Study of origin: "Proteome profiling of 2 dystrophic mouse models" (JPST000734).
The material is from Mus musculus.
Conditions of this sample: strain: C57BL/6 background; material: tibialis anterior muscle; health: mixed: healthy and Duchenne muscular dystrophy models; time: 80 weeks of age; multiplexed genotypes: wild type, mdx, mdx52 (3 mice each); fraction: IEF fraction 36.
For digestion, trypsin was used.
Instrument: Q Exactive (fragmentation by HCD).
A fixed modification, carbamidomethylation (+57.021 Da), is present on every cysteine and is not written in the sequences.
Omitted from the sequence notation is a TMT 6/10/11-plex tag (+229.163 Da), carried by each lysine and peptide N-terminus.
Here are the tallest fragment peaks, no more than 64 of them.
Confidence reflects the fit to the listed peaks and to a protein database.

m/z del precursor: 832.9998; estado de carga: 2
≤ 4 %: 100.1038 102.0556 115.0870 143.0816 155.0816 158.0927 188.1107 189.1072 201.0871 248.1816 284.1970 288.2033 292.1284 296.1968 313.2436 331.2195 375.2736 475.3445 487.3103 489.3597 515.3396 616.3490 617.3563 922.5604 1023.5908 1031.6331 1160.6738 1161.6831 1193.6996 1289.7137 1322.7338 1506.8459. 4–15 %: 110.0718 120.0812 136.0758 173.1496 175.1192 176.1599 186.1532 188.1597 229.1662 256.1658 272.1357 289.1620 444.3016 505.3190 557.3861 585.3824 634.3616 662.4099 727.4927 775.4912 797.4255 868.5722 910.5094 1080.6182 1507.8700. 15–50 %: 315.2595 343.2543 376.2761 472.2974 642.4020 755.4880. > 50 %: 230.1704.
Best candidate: IELGLLYEEK
Confidence in the match: 0.99
Alternative assignments: none
Modified residues: only the fixed ones
Mass error: +2.9 ppm
Explained intensity: 74%
Bond coverage: 9 of 9
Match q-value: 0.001
Source protein: Myotubularin-related protein 5 (Sbf1, Q6ZPE2)
Location: 1532-1541
Taxon: Mus musculus
Order not fixed by the main ion series: none
Peaks accounted for: 230.17 (cleaved tag), 376.28 (y1), 472.30 (b2), 642.40 (b4), 343.25 (b1), 315.26 (a1), 755.49 (b5), 505.32 (y2), 444.30 (a2), 634.36 (y3), 797.43 (y4), 585.38 (b3), 868.57 (b6), 136.08 (Imm-Y), 910.51 (y5), 727.49 (a5), 1080.62 (y7), 557.39 (a3), 1322.73 (y9), 1193.70 (y8), 1031.63 (b7), 487.31 (y2-H2O), 1023.59 (y6), 1161.68 (b8 13C), 102.06 (Imm-E), 1289.71 (b9), 284.20 (int(LGL)), 1160.67 (b8), 616.35 (y3-H2O)